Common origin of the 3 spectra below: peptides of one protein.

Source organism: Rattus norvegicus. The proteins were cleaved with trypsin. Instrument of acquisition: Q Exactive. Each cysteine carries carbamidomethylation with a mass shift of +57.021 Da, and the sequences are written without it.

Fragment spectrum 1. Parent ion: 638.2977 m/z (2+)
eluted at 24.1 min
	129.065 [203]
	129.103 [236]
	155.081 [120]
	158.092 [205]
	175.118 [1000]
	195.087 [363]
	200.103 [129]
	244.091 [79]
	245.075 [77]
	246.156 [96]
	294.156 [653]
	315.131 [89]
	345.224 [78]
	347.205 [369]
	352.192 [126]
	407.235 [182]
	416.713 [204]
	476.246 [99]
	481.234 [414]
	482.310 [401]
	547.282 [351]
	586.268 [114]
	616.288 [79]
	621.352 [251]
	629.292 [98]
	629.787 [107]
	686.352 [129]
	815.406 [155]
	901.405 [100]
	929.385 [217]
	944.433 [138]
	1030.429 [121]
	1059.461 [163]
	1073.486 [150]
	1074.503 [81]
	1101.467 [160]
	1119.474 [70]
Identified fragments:
175.118,y1
246.156,y2
347.205,y3
476.246,y4
547.282,y5
352.192,y6^2+
416.713,y7^2+
481.234,y8^2+
129.065,b2
200.103,b3
315.131,b4
929.385,b9
1030.429,b10
1101.467,b11
158.092,y1-17
686.352,y6-17
815.406,y7-17
944.433,y8-17
1059.461,y9-17
1073.486,a11
629.292,precursor-18^2+
629.787,precursor-17^2+
244.091,int(GAD)
245.075,int(DE)
Peptide call: AGADEERAETAR
P(correct): 0.99
Other contenders: n/a

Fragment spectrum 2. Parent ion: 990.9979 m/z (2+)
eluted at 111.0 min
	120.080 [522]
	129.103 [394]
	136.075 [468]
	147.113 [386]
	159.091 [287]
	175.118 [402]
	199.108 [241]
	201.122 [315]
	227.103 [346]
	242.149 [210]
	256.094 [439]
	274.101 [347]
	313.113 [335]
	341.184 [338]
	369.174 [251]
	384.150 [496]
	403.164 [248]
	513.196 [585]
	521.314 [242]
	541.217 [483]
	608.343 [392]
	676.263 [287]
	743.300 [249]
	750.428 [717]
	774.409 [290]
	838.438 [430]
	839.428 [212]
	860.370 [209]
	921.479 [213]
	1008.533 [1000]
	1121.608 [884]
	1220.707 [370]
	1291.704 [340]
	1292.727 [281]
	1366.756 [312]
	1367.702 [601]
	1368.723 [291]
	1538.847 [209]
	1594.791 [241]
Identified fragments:
147.113,y1
521.314,y4
608.343,y5
838.438,y7
1008.533,y9
1121.608,y10
1220.707,y11
1291.704,y12
1594.791,y15
274.101,b3
860.370,b9
129.103,y1-18
256.094,b3-18
369.174,b4-18
541.217,b6-18
743.300,b8-18
201.122,int(SI)
120.080,F immonium
Peptide call: EGSIGDMAVLGITESFQVK
P(correct): 0.99
Other contenders: n/a

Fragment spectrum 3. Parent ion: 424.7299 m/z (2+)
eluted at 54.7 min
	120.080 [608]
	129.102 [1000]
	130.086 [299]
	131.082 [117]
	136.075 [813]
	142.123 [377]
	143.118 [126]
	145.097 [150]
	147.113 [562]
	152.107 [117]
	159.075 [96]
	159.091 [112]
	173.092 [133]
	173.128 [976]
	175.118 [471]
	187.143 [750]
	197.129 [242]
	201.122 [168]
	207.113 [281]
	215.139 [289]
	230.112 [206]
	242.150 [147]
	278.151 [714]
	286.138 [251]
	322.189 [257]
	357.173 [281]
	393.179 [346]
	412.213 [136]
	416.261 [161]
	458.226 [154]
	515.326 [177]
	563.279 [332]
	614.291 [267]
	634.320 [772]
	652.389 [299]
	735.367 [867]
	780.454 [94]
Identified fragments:
147.113,y1
278.151,y2
393.179,y3
563.279,y5
634.320,y6
735.367,y7
215.139,b2
129.102,y1-18
130.086,y1-17
197.129,b2-18
187.143,a2
230.112,int(TAG)
242.150,int(AGL)
286.138,int(GLD)
357.173,int(AGLD)
Peptide call: ITAGLDMK
P(correct): 0.99
Other contenders: n/a

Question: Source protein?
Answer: T-complex protein 1 subunit beta (Cct2, Q5XIM9).

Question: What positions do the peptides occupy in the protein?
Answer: AGADEERAETAR (14-25), ITAGLDMK (474-481), EGSIGDMAVLGITESFQVK (482-500).

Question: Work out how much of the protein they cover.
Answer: Together they cover 39 out of 535 residues (7%).